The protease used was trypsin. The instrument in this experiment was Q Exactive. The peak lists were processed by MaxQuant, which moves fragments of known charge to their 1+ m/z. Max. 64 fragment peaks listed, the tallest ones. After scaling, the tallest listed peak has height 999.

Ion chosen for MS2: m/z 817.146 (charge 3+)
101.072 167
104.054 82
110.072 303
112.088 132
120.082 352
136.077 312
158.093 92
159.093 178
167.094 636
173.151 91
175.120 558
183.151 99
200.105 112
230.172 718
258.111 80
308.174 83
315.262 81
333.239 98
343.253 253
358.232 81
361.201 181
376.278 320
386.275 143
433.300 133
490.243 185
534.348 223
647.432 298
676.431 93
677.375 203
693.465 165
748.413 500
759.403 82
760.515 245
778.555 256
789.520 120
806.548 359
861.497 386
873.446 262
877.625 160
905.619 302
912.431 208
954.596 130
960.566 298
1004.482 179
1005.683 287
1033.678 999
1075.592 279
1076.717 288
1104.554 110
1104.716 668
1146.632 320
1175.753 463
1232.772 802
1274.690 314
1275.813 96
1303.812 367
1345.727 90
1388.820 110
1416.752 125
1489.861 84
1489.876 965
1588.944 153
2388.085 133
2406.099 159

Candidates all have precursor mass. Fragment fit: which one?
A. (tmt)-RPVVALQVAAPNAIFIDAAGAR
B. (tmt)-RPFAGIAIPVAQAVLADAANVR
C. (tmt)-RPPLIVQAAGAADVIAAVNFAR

Result: C, (tmt)-RPPLIVQAAGAADVIAAVNFAR.

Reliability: high, 99%
Ion assignments: y1 at 175.120 | y6 at 677.375 | y7 at 748.413 | y8 at 861.497 | y9 at 960.566 | y10 at 1075.592 | y11 at 1146.632 | y13 at 1274.690 | y14 at 1345.727 | b1 at 386.275 | b4 at 693.465 | b5 at 806.548 | b6 at 905.619 | b7 at 1033.678 | b8 at 1104.716 | b9 at 1175.753 | b10 at 1232.772 | b11 at 1303.812 | b13 at 1489.876 | b14 at 1588.944 | y1-NH3 at 158.093 | y4-NH3 at 490.243 | b4-NH3 at 676.431 | b5-NH3 at 789.520 | a5 at 778.555 | a6 at 877.625 | a7 at 1005.683 | a8 at 1076.717 | a11 at 1275.813 | internal QA at 200.105 | internal AAD at 258.111 | imm(Q) at 101.072 | imm(R-NH3) at 112.088 | imm(F) at 120.082 | intact tag at 230.172